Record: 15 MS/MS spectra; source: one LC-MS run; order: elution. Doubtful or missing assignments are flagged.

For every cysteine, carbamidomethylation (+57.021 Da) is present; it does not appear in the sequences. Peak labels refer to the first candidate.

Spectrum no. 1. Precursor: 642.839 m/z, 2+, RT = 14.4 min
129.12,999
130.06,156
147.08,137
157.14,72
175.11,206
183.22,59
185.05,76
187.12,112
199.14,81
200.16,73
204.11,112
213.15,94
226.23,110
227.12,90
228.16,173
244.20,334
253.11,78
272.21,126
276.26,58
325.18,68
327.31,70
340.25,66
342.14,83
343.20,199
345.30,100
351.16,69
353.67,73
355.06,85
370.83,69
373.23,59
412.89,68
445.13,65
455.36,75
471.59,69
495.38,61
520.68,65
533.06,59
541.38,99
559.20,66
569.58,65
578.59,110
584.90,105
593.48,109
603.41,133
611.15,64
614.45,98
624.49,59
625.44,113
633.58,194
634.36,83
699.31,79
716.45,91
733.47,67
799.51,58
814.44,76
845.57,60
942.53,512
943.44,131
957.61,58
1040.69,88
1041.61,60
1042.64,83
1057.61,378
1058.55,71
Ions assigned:
mz,ion
147.08,y1
244.20,y2
343.20,y3
1042.64,y10
942.53,b9
129.12,y1-H2O
325.18,y3-H2O
603.41,b6-H2O
226.23,y2-H2O or b2-NH3
943.44,b9 iso1
Candidate sequences:
* NQAHGLSFSVPK	doubtful, 35%

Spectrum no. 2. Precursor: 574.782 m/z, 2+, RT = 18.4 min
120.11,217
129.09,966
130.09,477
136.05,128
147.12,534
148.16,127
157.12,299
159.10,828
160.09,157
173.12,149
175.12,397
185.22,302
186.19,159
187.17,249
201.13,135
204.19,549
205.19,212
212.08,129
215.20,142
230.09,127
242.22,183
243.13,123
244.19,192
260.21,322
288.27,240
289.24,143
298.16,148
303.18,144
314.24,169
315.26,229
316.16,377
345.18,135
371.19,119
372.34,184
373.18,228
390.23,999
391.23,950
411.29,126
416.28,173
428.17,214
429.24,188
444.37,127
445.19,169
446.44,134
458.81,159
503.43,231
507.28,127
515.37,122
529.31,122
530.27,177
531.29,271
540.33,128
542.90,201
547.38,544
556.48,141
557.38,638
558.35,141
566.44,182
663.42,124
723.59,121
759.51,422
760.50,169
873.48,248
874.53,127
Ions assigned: none
Candidate sequences: not identified

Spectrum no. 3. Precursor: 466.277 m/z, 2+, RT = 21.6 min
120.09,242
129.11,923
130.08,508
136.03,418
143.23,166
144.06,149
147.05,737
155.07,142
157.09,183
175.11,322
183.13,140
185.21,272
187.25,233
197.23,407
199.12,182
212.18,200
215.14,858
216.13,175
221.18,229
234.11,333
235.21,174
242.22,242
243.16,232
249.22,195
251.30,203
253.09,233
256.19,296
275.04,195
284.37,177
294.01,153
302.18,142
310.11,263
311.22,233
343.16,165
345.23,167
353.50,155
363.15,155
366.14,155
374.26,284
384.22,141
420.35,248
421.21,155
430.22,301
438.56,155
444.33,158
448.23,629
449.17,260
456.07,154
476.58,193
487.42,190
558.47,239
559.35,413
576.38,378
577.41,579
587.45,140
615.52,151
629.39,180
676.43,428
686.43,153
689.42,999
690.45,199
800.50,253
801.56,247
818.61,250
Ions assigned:
mz,ion
147.05,y1
234.11,y2
448.23,y4
576.38,y5
689.42,y6
345.23,y6^2
129.11,y1-H2O
215.14,a2
449.17,y4 iso1
690.45,y6 iso1
Candidate sequences:
* EIIQTLSK	leaning, 80%

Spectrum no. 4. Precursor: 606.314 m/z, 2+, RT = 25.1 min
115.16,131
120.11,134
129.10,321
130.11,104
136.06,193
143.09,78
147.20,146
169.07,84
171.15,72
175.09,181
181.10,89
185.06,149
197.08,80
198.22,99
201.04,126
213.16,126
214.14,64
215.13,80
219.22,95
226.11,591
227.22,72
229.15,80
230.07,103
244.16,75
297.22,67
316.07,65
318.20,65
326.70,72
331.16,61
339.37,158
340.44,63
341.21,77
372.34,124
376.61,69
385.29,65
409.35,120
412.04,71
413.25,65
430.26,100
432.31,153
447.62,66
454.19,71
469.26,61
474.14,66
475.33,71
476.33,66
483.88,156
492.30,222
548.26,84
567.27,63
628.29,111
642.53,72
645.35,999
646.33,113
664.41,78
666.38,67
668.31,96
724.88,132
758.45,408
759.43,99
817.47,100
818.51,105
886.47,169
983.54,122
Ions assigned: none
Candidate sequences: no reliable match

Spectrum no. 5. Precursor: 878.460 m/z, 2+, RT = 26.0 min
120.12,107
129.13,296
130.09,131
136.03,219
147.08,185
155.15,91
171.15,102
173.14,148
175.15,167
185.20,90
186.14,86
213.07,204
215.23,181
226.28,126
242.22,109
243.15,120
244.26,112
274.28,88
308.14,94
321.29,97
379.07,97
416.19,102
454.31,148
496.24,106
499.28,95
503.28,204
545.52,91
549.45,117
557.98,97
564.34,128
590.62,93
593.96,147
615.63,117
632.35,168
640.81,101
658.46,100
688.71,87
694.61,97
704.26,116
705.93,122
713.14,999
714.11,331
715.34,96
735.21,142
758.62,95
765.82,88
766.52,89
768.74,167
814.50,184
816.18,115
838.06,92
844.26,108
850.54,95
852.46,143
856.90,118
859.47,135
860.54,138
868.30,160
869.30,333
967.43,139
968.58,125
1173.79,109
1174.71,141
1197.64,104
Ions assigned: none
Candidate sequences: unknown

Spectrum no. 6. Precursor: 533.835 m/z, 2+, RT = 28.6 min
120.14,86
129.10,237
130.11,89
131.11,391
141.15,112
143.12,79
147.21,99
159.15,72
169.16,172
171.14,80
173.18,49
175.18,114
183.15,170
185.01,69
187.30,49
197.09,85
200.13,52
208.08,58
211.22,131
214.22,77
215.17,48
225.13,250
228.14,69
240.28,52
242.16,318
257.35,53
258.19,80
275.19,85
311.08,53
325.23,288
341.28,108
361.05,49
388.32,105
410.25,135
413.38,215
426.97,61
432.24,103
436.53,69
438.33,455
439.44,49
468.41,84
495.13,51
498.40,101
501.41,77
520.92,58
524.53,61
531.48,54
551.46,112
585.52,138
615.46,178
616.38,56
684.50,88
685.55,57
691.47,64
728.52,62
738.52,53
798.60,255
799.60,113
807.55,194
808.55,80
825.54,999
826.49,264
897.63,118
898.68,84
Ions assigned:
mz,ion
147.21,y1
275.19,y2
388.32,y3
501.41,y4
615.46,y5
728.52,y6
825.54,y7
413.38,y7^2
242.16,b2
129.10,y1-H2O
258.19,y2-NH3
225.13,b2-NH3
214.22,a2
616.38,y5 iso1
826.49,y7 iso1
Candidate sequences:
* IQPINIIQK	confident, 99%

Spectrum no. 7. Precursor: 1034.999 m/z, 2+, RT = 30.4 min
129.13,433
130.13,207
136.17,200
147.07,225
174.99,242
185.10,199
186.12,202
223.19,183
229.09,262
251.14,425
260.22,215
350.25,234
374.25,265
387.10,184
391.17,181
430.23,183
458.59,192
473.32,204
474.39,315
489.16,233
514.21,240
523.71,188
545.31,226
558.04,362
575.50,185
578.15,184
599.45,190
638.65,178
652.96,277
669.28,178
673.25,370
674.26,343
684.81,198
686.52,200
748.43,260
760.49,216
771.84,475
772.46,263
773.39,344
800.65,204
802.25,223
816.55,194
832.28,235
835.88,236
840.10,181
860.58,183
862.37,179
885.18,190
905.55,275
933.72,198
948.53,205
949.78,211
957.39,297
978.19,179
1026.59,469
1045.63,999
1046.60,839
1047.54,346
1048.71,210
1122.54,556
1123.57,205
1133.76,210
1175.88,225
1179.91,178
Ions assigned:
mz,ion
147.07,y1
260.22,y2
374.25,y3
575.50,y5
816.55,y7
860.58,y15^2
251.14,b2
350.25,b3
1122.54,b10
129.13,y1-H2O
773.39,b7-H2O
223.19,a2
136.17,immonium Y
1123.57,b10 iso1
Candidate sequences:
* SYVIGDRDTDMQLSNNLK	leaning, 75%

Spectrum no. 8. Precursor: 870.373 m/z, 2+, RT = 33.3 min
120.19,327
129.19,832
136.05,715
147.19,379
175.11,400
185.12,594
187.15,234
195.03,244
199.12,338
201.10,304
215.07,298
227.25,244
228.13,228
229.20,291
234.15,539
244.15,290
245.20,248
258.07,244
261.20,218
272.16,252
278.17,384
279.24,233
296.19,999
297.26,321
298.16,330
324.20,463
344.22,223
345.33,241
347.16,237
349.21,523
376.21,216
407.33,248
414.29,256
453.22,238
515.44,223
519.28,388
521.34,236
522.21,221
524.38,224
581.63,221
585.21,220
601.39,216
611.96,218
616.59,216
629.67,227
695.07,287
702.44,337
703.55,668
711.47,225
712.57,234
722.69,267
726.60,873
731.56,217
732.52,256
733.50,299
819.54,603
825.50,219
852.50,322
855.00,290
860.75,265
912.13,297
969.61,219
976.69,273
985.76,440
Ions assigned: none
Candidate sequences: unassigned

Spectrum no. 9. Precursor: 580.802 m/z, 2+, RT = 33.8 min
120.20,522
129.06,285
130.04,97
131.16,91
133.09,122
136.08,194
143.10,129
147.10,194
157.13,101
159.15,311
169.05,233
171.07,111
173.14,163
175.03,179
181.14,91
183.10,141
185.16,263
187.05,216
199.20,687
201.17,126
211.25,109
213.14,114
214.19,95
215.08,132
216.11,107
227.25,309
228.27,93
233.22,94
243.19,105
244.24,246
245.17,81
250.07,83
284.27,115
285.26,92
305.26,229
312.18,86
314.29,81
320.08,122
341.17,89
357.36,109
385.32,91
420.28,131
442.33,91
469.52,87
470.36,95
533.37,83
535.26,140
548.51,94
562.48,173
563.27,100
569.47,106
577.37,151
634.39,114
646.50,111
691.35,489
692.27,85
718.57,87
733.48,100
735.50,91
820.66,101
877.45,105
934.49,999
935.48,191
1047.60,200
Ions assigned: none
Candidate sequences: unassigned

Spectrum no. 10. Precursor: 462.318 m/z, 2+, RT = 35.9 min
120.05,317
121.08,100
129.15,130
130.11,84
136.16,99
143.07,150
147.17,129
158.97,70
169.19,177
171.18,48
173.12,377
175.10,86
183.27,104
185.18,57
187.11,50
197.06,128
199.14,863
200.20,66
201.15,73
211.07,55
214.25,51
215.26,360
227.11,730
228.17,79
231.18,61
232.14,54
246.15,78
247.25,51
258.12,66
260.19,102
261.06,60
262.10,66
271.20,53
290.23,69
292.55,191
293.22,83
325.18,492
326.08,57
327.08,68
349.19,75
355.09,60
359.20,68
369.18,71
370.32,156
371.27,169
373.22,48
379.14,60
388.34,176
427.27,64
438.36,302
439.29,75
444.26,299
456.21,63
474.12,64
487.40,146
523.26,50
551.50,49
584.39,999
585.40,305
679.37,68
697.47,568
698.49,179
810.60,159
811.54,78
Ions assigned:
mz,ion
147.17,y1
260.19,y2
487.40,y4
584.39,y5
697.47,y6
810.60,y7
227.11,b2
129.15,y1-H2O
199.14,a2
585.40,y5 iso1
698.49,y6 iso1
811.54,y7 iso1
Candidate sequences:
* IILPLNIK	fairly confident, 90%

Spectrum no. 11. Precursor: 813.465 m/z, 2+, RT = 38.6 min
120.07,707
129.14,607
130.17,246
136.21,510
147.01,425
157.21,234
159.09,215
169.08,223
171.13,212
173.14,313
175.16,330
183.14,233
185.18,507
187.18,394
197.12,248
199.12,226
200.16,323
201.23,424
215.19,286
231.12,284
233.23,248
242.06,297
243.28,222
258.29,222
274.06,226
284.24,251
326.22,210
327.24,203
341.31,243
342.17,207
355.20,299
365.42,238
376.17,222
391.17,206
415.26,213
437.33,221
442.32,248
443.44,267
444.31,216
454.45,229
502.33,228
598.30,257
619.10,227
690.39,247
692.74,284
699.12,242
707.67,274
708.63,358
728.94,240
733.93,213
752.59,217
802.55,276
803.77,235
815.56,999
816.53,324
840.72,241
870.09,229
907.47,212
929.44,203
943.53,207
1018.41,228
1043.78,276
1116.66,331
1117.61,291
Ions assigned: none
Candidate sequences: no confident match

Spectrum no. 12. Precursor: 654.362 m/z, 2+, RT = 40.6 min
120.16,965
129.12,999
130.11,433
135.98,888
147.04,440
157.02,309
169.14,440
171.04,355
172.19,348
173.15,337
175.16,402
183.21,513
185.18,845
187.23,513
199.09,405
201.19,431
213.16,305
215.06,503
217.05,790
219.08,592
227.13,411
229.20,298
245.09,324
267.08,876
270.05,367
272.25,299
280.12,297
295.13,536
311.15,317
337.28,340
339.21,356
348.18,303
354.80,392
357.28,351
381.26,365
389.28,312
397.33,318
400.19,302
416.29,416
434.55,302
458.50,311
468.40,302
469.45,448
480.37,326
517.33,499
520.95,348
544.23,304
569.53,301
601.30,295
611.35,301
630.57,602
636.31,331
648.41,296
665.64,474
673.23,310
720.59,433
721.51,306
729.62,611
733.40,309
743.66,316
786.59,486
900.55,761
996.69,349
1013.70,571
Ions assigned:
mz,ion
175.16,y1
416.29,y4
517.33,y5
630.57,y6
729.62,y7
786.59,y8
900.55,y9
1013.70,y10
295.13,b2
267.08,a2
Candidate sequences:
* YMINGVLTLAGR	confident, 98%

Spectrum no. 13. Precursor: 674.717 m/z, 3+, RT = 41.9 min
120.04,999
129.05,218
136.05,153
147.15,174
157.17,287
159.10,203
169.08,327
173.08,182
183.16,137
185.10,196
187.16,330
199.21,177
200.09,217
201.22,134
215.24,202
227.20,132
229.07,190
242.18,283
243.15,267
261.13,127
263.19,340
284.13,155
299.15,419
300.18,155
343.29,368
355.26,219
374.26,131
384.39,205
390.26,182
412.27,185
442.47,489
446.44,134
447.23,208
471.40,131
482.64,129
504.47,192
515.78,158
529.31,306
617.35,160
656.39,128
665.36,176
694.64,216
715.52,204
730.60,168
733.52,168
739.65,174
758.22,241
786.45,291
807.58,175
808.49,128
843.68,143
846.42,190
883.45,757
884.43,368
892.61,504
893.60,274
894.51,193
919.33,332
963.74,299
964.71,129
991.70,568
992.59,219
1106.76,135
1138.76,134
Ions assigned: none
Candidate sequences: not identified

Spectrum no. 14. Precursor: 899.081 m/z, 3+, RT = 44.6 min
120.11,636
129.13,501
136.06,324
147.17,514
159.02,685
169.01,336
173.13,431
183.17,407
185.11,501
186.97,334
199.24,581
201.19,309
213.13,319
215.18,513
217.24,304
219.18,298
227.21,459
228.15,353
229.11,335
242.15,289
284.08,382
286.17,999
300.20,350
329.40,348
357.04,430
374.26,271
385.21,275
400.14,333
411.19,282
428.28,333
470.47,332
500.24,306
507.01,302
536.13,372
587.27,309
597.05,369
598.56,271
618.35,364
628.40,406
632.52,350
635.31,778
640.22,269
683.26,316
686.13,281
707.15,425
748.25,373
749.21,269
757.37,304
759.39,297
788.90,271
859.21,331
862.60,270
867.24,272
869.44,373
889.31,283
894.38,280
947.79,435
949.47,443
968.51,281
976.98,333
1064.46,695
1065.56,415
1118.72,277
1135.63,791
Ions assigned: none
Candidate sequences: no reliable match

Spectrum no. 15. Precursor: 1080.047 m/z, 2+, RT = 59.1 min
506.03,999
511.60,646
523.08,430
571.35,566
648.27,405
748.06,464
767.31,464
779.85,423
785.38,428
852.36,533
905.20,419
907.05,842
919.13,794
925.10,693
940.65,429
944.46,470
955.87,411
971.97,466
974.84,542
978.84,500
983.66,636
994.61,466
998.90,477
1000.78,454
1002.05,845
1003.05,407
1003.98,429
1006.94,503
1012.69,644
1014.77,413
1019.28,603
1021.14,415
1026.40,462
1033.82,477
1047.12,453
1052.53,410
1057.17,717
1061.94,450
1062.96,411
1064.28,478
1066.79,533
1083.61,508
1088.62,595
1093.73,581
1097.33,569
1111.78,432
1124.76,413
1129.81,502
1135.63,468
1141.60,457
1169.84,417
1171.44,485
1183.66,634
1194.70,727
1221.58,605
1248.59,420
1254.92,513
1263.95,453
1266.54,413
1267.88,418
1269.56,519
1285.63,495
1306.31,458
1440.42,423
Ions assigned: none
Candidate sequences: unidentified

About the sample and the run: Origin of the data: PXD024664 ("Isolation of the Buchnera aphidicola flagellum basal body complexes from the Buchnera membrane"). The specimen is from Buchnera aphidicola str. APS (Acyrthosiphon pisum). Experimental condition: strain: APS (symbiont of Acyrthosiphon pisum); material: Buchnera cells isolated from pea aphids; host: Acyrthosiphon pisum line LSR1, 4th instar. Proteins were subjected to digestion with trypsin. The peptides were measured on Orbitrap Fusion. Fragment m/z values are accurate only to about 0.5.